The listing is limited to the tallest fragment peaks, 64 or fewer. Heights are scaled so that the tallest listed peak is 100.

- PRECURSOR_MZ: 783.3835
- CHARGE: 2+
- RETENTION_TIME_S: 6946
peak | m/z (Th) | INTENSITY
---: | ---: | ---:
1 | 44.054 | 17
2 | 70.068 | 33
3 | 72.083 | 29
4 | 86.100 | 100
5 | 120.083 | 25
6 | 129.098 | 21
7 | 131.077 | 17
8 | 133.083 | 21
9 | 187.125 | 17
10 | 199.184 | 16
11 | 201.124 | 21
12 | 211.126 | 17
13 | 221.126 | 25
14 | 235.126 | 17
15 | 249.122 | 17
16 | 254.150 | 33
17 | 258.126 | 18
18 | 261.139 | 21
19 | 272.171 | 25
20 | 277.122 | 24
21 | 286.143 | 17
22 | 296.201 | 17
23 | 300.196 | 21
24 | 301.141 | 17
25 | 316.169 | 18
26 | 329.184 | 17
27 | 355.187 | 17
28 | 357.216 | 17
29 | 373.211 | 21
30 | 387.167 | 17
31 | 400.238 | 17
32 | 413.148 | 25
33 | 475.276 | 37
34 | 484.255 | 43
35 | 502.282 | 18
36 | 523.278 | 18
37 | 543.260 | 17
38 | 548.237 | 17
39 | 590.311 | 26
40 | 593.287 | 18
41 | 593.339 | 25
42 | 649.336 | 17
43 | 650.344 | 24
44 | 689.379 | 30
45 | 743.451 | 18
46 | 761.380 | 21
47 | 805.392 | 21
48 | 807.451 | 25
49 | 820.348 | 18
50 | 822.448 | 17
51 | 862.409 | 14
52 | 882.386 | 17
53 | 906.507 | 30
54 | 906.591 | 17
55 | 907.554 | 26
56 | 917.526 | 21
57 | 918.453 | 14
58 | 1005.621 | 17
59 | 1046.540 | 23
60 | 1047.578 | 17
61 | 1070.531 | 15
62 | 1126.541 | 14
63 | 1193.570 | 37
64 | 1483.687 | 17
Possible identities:
* GTLTFEIDVDTINK 99%
Error: -29.4 ppm | Matched intensity: 29% | Backbone bonds with an ion: 7 of 13 | Protein match: Trigger factor (tig, A5VJ93) | Location: 14-27
What each peak is: y4 at 475.276, y5 at 590.311, y6 at 689.379, y8 at 917.526, y9 at 1046.540, y10 at 1193.570, b3 at 272.171, b4 at 373.211, b6 at 649.336, y3-17 at 357.216, b3-18 at 254.150, b4-18 at 355.187, b5-18 at 502.282, a2 at 131.077, int TIN at 329.184, imm V at 72.083, imm F at 120.083

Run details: The study characterizes membrane vesicles shed by Lactobacillus species and compares the protein content of purified vesicles with that of the producing cell pellets. Vesicles and pellets were harvested at 60 h from anaerobic MRS cultures in biological triplicate and analysed by shotgun proteomics. Sample conditions: organism: Lactobacillus reuteri; strain: ATCC 23272; material: cell pellet; time: 60 h growth; medium: MRS broth, anaerobic. The proteins had been digested by trypsin. Mass spectrometer: TripleTOF 5600.